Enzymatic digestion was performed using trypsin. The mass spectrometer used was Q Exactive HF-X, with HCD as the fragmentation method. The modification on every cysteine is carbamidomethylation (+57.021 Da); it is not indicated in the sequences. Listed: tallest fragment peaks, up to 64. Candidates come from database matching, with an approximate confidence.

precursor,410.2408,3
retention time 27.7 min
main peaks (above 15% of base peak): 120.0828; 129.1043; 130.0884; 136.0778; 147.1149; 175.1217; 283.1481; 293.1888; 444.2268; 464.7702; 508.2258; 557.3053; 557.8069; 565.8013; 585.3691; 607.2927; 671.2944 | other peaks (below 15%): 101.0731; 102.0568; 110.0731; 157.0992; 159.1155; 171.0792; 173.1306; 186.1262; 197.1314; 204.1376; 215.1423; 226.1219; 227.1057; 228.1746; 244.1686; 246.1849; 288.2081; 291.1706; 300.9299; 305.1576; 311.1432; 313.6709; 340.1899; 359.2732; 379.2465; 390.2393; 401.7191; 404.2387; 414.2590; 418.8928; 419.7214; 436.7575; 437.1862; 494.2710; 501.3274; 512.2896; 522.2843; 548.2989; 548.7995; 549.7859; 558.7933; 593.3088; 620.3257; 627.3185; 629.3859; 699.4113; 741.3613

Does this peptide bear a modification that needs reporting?
No modification to report.

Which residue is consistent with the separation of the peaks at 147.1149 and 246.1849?
The interval measures 99.0700 and matches valine (V), residue mass 99.0684.

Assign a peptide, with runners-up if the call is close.
QSSVKNPEIVK
Confidence: very high

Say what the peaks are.
y1 (147.1149); y2 (246.1849); y3 (359.2732); y5 (585.3691); y5^2 (293.1888); y6 (699.4113); y7^2 (414.2590); y1-18 (129.1043); y1-17 (130.0884); y2-18 (228.1746); b5-18 (512.2896); b6-17 (627.3185); b6-18^2 (313.6709); a1 (101.0731); parent-18^3 (404.2387); imm E (102.0568)

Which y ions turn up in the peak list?
y1, y2, y3, y5, y6 and y7.

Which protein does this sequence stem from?
DNA topoisomerase 3 (topB, A0A2X0QJF9, Brochothrix thermosphacta), residues 234 to 244.

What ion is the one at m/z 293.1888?
The peak at m/z 293.1888 is the ion y5^2, which here means the last 5 residues (PEIVK), charge 2+.